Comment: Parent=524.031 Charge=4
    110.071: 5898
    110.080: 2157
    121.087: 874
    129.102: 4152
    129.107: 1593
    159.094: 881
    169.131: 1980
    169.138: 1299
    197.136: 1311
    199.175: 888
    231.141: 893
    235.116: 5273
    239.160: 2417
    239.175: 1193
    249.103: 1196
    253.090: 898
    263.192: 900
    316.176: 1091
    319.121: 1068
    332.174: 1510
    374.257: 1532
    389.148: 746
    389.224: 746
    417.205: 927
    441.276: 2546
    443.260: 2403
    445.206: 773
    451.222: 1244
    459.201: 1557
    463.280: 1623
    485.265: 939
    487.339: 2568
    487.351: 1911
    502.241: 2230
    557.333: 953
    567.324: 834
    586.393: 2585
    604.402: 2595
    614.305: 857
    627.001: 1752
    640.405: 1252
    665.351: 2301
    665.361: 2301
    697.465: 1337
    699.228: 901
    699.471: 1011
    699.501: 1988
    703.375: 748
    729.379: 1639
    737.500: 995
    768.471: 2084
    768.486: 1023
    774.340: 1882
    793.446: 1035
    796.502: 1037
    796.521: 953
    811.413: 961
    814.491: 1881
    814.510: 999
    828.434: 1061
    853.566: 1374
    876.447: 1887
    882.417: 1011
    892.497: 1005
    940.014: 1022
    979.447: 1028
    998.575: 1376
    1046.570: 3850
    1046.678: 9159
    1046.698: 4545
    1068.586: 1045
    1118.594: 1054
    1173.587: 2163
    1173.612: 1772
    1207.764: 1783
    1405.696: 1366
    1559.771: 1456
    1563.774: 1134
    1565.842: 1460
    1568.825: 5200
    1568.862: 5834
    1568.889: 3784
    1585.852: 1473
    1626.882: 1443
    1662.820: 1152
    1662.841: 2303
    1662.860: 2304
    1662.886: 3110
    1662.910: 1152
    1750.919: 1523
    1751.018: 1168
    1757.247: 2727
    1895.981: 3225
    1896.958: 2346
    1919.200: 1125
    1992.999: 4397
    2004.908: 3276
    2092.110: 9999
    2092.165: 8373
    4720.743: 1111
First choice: VPPHPQTAFCNSDLVIRAK
Certainty: 0.90
PTMs: none; Molecular formula: C93H149N27O26S; Calculated mass: 2092.0888 Da; Intensity explained: 17%; Backbone bonds with an ion: 10 of 18; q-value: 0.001; Measured neutral mass: 2092.095 Da
Annotation: 374.257 -> y3, 487.339 -> y4, 586.393 -> y5, 699.501 -> y6, 814.510 -> y7, 1118.594 -> y10, 1662.860 -> y15, 1896.958 -> y17, 665.351 -> y18^3, 828.434 -> b8, 129.102 -> y1-H2O, 796.502 -> y7-H2O, 998.575 -> y9-NH3, 811.413 -> b8-NH3, 169.131 -> a2, 110.071 -> imm H

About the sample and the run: Sample: Homo sapiens. Sample conditions: run type: fraction series; strain: IHW09052; material: HLA-homozygous B lymphoblastoid cells; medium: RPMI with 15% fetal bovine serum and sodium pyruvate; extract: HLA-DQ-bound peptides (SPVL3 antibody affinity eluate); fraction: RP-HPLC fraction 21. Prep note: protease digestion skipped. Data acquired on TripleTOF 5600.